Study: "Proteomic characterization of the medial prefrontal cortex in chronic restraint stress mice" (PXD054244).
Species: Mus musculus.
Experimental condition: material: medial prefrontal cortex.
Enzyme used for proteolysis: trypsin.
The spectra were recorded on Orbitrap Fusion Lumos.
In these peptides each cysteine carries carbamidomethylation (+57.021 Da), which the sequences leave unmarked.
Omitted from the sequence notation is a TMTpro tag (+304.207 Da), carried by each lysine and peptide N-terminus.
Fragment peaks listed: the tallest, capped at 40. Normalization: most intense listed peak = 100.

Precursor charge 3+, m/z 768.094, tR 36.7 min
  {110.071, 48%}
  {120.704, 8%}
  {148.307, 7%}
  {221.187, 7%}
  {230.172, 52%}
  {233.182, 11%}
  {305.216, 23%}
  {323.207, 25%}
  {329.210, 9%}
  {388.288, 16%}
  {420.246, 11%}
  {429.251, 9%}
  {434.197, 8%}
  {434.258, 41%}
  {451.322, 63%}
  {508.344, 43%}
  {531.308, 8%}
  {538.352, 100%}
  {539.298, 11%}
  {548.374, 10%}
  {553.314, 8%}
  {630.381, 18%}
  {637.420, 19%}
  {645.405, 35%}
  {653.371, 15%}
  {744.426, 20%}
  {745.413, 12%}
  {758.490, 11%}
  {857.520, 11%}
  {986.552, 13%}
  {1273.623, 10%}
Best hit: EPVNLEGDDASLIHGK (0.99)
PTMs: only the fixed ones
Intensity explained: 54%
Bonds covered: 11 of 15
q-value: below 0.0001
Taxon: Mus musculus
Residues whose order the peaks leave open: G7-D9, A10-L12
What each peak is:
Imm-H: 110.071
cleaved tag: 305.216
y3 2+: 323.207
b1: 434.258
y1: 451.322
y2: 508.344
b2: 531.308
b3: 630.381
y3: 645.405
b4: 744.426
y4: 758.490
b5: 857.520
b6: 986.552
b9: 1273.623